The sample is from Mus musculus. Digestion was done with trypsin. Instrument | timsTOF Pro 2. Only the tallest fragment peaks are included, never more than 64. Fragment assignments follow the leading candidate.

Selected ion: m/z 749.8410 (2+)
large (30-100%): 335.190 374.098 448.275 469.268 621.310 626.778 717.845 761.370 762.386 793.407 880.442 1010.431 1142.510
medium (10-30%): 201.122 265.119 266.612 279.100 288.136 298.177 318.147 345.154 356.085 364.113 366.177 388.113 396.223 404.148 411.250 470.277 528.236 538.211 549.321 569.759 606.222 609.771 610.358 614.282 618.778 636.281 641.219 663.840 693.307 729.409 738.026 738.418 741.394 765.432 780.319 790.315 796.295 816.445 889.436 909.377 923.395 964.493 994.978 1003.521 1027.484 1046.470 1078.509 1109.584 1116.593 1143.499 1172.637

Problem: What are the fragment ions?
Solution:
* 335.190 = y3 +STK
* 448.275 = y4 +L
* 549.321 = y5 +T
* 793.407 = y7 +PM[Oxidation]
* 880.442 = y8 +S
* 1027.484 = y9 +M[Oxidation]
* 1142.510 = y10 +D
* 729.409 = y7-CH4SO
* 816.445 = y8-CH4SO
* 1078.509 = y10-CH4SO
* 626.778 = y11-H2O^2+
* 201.122 = a2

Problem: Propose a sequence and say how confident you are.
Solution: DLQDM[Oxidation]SPM[Oxidation]TLSTK (prob. 99%)

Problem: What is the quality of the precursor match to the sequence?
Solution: The expected m/z is 749.8418, making the error -1.1 ppm.

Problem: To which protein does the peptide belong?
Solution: Protein-arginine deiminase type-4 (Padi4, Q9Z183), residues 176 to 188.

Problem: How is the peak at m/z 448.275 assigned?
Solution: m/z: 448.275 | Ion: y4 | Description: the last 4 residues (LSTK), charge 1+